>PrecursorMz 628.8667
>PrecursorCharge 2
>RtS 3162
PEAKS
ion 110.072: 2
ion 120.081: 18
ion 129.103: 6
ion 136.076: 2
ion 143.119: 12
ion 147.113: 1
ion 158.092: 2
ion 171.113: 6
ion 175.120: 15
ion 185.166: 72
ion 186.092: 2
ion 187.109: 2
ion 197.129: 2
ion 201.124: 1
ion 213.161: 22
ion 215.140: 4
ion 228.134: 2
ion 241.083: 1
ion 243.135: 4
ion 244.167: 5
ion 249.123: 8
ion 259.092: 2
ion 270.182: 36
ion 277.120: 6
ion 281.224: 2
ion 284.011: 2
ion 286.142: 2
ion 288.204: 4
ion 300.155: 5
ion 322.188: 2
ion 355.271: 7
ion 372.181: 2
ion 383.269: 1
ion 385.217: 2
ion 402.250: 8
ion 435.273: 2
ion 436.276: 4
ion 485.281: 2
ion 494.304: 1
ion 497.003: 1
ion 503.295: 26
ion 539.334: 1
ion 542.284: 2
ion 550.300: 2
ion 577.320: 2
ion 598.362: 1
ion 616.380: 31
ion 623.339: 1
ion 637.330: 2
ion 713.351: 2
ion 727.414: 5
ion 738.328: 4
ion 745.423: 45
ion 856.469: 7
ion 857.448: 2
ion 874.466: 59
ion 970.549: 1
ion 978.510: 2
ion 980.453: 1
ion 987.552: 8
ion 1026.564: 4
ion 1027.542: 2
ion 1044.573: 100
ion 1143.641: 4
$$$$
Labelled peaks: 175.120 y1+; 288.204 y2+; 402.250 y3+; 503.295 y4+; 616.380 y5+; 745.423 y6+; 874.466 y7+; 987.552 y8+; 1044.573 y9+; 1143.641 y10+; 213.161 b2+; 270.182 b3+; 383.269 b4+; 158.092 y1-NH3+; 385.217 y3-NH3+; 485.281 y4-H2O+; 727.414 y6-H2O+; 1026.564 y9-H2O+; 1027.542 y9-NH3+; 494.304 b5-H2O+; 623.339 b6-H2O+; 185.166 a2+; 355.271 a4+; 143.119 int GL-CO; 171.113 int GL; 197.129 int LT-H2O; 215.140 int LT; 228.134 int NI; 241.083 int EE-H2O; 243.135 int LE; 259.092 int EE; 300.155 int GLE; 372.181 int LEE
Match: LVGLEELTNIR (near certain, 99%)
PTMs: none; Formula: C55H97N15O18; Mass error: +4.2 ppm; Protein match: Protein fuzzy homolog (FUZ, Q9BT04); Protein's organism: Homo sapiens; Precursor neutral mass: 1255.719 Da; Order taken from the database: none

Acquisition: Material from Homo sapiens was analysed. The spectra were recorded with HCD fragmentation.